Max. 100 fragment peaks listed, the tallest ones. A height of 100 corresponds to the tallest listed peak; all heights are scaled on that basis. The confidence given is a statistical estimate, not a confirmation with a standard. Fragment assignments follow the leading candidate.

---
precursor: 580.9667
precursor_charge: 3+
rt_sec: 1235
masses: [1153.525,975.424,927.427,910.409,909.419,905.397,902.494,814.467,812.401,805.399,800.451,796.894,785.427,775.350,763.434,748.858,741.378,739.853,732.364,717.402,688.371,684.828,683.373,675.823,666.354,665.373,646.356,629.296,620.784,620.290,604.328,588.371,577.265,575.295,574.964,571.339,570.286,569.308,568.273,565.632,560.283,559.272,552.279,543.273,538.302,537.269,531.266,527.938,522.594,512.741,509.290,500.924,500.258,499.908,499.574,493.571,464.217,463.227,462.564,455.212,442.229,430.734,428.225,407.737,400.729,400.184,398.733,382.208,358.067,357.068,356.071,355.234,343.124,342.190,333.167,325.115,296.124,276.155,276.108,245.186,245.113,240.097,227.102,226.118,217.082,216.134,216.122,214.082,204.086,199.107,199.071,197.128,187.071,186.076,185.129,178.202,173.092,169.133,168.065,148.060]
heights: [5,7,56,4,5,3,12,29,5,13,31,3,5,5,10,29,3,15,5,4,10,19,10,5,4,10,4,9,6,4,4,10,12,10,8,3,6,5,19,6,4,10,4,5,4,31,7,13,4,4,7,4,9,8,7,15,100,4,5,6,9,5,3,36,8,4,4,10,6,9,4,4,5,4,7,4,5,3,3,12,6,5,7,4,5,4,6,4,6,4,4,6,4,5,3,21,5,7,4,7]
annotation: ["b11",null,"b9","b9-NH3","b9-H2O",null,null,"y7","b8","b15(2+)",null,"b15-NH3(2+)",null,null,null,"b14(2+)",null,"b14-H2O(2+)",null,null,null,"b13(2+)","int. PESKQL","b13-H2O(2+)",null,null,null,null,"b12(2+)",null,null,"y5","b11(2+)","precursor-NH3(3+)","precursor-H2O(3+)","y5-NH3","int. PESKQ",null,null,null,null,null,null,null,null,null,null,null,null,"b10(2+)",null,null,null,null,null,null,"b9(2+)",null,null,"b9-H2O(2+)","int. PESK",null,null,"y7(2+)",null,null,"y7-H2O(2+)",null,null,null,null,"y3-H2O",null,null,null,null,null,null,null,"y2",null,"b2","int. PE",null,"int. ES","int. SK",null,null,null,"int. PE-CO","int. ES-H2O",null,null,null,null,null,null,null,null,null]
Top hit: [Gln->pyro-Glu]-QQKRGSSGDPESKQLL (prob. 0.99)
Mods: cyclisation to pyroglutamate on the N-terminus | Formula: C72H121N23O27 | Theoretical neutral mass: 1739.8802 Da | Precursor error: -1.1 ppm | Matched intensity: 49% | Backbone bonds with an ion: 9 of 15 | Organism: Physcomitrium patens | Measured neutral mass: 1739.878 Da

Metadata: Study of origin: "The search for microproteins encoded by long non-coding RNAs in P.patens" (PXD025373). The origin of the sample is Physcomitrium patens. Peptidomic mass spectrometry of the moss Physcomitrella patens was used to validate translation of small open reading frames predicted in long non-coding RNAs. Sample details: material: gametophore; extract: endogenous peptides. No digest: the peptides were measured without adding a protease. Acquisition: HCD on Q Exactive HF.